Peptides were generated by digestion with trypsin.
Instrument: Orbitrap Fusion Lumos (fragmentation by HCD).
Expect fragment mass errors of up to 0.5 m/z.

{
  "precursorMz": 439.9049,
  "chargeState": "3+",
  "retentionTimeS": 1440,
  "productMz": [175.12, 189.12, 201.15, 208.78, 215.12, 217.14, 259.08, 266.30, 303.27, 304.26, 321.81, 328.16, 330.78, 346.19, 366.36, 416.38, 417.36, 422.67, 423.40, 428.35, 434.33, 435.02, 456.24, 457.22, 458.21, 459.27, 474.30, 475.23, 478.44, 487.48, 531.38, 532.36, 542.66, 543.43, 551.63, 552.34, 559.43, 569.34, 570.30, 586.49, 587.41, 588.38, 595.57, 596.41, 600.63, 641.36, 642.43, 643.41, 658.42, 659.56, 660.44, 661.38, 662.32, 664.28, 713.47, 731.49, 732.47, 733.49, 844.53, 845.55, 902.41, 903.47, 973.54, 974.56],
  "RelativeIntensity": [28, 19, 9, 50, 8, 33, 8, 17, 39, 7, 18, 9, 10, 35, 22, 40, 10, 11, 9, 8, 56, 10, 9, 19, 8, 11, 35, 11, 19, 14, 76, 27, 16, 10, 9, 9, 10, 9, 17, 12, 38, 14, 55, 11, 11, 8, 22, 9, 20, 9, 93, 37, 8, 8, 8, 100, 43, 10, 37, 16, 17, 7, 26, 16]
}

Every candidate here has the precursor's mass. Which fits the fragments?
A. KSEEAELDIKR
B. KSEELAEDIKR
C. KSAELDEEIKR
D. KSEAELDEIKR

B.

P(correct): 99%
Peaks accounted for:
731.49	y6
660.44	y5
531.38	y4
434.33	p-H2O³⁺
595.57	y10²⁺
208.78	y3²⁺
732.47	y6 M+1
416.38	y3
303.27	y2
587.41	b5
661.38	y5 M+1
844.53	y7
474.30	b4
175.12	y1
532.36	y4 M+1
973.54	y8
366.36	y6²⁺
642.43	y5-H2O
658.42	b6
457.22	b4-NH3
266.30	y4²⁺
902.41	b8
845.55	y7 M+1
974.56	y8 M+1
487.48	y8²⁺
588.38	b5 M+1
475.23	b4 M+1
330.78	y5²⁺
417.36	y3 M+1
643.41	y5-H2O M+1
659.56	b6 M+1
569.34	b5-H2O
456.24	b4-H2O
713.47	y6-H2O
458.21	b4-NH3 M+1
903.47	b8 M+1